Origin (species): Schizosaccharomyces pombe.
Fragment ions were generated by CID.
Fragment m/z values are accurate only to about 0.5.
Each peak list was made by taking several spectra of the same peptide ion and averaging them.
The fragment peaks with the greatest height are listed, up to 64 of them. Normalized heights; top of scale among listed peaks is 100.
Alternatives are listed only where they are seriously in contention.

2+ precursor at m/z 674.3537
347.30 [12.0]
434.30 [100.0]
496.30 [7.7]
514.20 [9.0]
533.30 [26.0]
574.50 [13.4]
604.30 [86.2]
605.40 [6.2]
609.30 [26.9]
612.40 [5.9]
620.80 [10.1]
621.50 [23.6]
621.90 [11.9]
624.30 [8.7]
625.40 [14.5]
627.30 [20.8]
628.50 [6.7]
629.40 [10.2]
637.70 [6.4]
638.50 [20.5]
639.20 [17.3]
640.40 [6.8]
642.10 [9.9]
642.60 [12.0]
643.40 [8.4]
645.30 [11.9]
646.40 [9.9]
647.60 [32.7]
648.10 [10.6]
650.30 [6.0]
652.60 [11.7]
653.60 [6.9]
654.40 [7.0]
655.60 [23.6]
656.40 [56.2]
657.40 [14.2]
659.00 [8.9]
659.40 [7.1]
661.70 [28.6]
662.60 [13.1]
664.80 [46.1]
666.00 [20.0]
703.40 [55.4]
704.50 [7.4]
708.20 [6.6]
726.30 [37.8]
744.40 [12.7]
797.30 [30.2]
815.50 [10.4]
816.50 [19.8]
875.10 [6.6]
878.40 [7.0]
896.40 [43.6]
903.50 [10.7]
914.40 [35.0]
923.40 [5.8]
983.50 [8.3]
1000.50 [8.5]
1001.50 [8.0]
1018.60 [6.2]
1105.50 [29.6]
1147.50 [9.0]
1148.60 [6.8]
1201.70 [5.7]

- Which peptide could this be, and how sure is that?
  EISDSLVAVSAEK 99%

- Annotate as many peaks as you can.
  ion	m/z
y3	347.30
y4	434.30
b5-H2O	514.20
y5	533.30
y6	604.30
y6 isotope	605.40
b6-H2O	627.30
b6	645.30
y7	703.40
y7 isotope	704.50
b7-H2O	726.30
b7	744.40
b8	815.50
y8	816.50
b9-H2O	896.40
y9	903.50
b9	914.40
b10-H2O	983.50
y10-H2O	1000.50
y10	1018.60
y11	1105.50

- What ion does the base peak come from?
  That's y4 at m/z 434.30, in other words the last 4 residues (SAEK), charge 1+.

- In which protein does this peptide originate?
  Glucosidase 2 subunit beta (gtb1, Q9USH8), residues 168 to 180.

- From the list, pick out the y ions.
  y3, y4, y5, y6, y7, y8, y9, y10 and y11.